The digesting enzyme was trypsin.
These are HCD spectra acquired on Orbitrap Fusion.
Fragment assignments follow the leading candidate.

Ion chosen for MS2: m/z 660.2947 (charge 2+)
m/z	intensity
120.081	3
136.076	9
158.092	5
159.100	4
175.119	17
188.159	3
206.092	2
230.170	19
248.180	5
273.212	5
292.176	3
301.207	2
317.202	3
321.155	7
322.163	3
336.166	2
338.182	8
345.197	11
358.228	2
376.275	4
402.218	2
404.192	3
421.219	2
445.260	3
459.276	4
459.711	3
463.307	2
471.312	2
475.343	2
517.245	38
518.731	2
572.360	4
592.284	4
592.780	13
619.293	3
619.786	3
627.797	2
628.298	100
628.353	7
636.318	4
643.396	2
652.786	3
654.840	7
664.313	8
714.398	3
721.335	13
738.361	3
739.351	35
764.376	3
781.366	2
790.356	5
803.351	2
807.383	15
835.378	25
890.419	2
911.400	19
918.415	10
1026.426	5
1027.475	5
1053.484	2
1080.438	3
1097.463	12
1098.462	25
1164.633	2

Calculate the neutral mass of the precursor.
1318.575 Da, calculated as (m/z − 1.00728) × 2.

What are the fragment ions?
175.119 [y1 +R], 338.182 [y2 +Y], 803.351 [y6], 345.197 [b1 +(tmt)-D], 402.218 [b2 +G], 517.245 [b3 +D], 664.313 [b4 +F], 721.335 [b5 +G], 835.378 [b6 +N], 158.092 [y1-NH3], 321.155 [y2-NH3], 421.219 [y3-CH4SO], 592.284 [y5-CH4SO], 739.351 [y6-CH4SO], 911.400 [y8-CH4SO], 918.415 [b7-CH4SO], 317.202 [a1], 636.318 [a4], 807.383 [a6], 628.298 [parent-CH4SO++], 120.081 [imm F], 136.076 [imm Y], 230.170 [intact tag]

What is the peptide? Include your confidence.
(tmt)-DGDFGNM(ox)YR
Est. probability: 0.90
Other possibilities: none in contention

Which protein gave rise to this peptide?
Serpin, putative (Spn43Ab, Q9U5W8), residues 315 to 323.

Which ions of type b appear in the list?
b1, b2, b3, b4, b5 and b6.

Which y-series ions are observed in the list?
y1, y2 and y6.